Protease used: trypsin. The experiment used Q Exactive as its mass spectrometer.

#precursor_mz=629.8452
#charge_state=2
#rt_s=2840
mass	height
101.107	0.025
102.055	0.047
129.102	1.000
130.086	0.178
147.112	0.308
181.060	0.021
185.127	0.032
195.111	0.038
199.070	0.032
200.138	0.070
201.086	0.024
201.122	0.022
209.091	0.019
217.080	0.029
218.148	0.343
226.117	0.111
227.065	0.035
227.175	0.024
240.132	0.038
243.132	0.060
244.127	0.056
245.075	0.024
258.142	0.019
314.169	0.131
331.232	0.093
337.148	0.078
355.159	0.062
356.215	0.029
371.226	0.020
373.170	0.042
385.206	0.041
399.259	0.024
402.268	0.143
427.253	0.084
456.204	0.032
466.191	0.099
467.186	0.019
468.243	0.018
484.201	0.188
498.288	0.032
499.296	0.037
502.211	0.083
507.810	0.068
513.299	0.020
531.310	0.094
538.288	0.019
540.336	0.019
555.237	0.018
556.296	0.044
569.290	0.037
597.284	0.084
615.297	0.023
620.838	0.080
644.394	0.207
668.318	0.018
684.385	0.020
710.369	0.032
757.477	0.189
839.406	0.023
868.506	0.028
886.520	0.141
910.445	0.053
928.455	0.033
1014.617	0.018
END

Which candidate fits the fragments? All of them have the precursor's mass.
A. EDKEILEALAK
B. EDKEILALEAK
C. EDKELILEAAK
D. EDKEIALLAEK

A
Matched fragment ions of the b and y series: 15 for A, 12 for B, 12 for C and 10 for D.

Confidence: confident
Peak assignments: 101.107 immonium K; 102.055 a1; 129.102 y1-H2O; 130.086 y1-NH3; 147.112 y1; 185.127 int(AL); 200.138 y2-H2O; 201.086 int(EA); 201.122 y2-NH3; 217.080 a2; 218.148 y2; 227.065 b2-H2O; 227.175 int(IL); 240.132 int(KE-H2O); 243.132 int(EI); 244.127 int(DK); 245.075 b2; 258.142 int(KE); 314.169 int(LEA); 331.232 y3; 355.159 b3-H2O; 356.215 int(EIL); 371.226 int(KEI); 373.170 b3; 385.206 int(EALA); 402.268 y4; 427.253 int(ILEA); 484.201 b4-H2O; 499.296 y9-NH3^2; 502.211 b4; 507.810 y9^2; 513.299 y5-H2O; 531.310 y5; 597.284 b5-H2O; 615.297 b5; 620.838 prec-H2O^2; 644.394 y6; 710.369 b6-H2O; 757.477 y7; 839.406 b7-H2O; 868.506 y8-H2O; 886.520 y8; 910.445 b8-H2O; 928.455 b8; 1014.617 y9